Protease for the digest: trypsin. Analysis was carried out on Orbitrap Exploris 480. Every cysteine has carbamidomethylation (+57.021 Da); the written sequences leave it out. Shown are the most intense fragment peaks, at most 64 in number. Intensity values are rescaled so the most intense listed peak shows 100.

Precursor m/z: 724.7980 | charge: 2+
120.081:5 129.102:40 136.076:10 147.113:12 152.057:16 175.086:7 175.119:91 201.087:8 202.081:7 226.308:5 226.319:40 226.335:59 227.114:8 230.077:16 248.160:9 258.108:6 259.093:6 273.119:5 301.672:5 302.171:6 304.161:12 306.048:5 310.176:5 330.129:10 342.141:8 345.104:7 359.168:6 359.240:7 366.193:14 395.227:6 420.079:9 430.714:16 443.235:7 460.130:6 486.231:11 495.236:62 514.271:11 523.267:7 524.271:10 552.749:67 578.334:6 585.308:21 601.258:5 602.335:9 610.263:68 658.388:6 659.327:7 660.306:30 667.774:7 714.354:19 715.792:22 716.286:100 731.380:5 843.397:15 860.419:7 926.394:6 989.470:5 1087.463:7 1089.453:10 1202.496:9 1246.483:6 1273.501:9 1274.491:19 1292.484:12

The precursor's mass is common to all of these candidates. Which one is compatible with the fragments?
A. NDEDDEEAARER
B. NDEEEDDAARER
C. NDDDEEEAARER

C
Count the b and y ions that match: 11 for A, 7 for B and 15 for C.

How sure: 0.99
Ion assignments: 716.286: parent-NH3++ | 175.119: y1 | 610.263: y10++ | 552.749: y9++ | 495.236: y8++ | 715.792: parent-H2O++ | 585.308: y5-NH3 | 714.354: y6-NH3 | 430.714: y7++ | 230.077: b2 | 843.397: y7-NH3 | 366.193: y6++ | 304.161: y2 | 486.231: y8-H2O++ | 514.271: y4-NH3 | 330.129: internal-EEA | 1202.496: y10-NH3 | 602.335: y5 | 201.087: internal-EA | 202.081: a2 | 443.235: y3-NH3 | 667.774: y11++ | 1087.463: y9-NH3 | 860.419: y7 | 345.104: b3 | 460.130: b4 | 259.093: internal-EE | 989.470: y8 | 731.380: y6 | 601.258: y10-H2O++